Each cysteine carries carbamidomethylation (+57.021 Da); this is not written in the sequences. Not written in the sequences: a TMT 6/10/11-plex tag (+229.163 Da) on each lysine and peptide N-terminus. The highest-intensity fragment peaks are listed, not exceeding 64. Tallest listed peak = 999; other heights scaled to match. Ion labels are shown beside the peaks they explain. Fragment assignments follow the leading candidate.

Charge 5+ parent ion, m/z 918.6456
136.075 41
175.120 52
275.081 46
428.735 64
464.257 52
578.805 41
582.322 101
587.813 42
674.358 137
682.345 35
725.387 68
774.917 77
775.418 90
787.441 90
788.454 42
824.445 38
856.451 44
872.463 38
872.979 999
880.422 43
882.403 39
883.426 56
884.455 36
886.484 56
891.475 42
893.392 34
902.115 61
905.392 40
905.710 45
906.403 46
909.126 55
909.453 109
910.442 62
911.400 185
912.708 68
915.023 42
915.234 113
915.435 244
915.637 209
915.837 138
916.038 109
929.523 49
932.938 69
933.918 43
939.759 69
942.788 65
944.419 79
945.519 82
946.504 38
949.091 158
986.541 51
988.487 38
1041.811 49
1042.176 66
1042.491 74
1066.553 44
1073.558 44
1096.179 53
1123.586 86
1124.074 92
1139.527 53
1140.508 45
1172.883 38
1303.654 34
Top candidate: no confident match
Measured neutral mass: 4588.192 Da

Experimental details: The sample is from Rattus norvegicus. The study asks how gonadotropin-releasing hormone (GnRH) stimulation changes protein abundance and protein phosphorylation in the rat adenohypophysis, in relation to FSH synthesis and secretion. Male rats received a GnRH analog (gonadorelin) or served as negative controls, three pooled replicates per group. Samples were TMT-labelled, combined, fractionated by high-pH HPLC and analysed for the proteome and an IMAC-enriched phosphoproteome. Proteins were digested with trypsin. The fragmentation method was HCD, and the measurements were made on Q Exactive HF.